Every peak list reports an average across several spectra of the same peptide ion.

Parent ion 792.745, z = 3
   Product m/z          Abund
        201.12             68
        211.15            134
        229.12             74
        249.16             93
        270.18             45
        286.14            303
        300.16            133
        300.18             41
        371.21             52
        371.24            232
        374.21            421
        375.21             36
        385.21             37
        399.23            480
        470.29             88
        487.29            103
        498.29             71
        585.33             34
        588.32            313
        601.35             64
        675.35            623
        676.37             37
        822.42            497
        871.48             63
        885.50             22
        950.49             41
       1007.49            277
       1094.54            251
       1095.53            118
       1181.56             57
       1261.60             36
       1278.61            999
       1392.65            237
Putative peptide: VEGLVPIYINPSSGQFSGENIR
Estimated confidence: 0.99
Formula: C106H166N28O34
Intensity explained: 95%
Cleavages seen: 14 of 21
Peak assignments: 588.32 = y5, 675.35 = y6, 822.42 = y7, 950.49 = y8, 1007.49 = y9, 1094.54 = y10, 1181.56 = y11, 1278.61 = y12, 1392.65 = y13, 229.12 = b2, 286.14 = b3, 399.23 = b4, 498.29 = b5, 871.48 = b8, 385.21 = y3-NH3, 1261.60 = y12-NH3, 201.12 = a2, 371.24 = a4, 470.29 = a5, 211.15 = int(PI), 270.18 = int(GLV), 300.16 = int(EGL), 374.21 = int(PIY), 487.29 = int(PIYI), 601.35 = int(PIYIN), 375.21 = int(PIY) isotope, 1095.53 = y10 isotope

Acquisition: The sample comes from Zea mays. Precursor fragmentation: CID.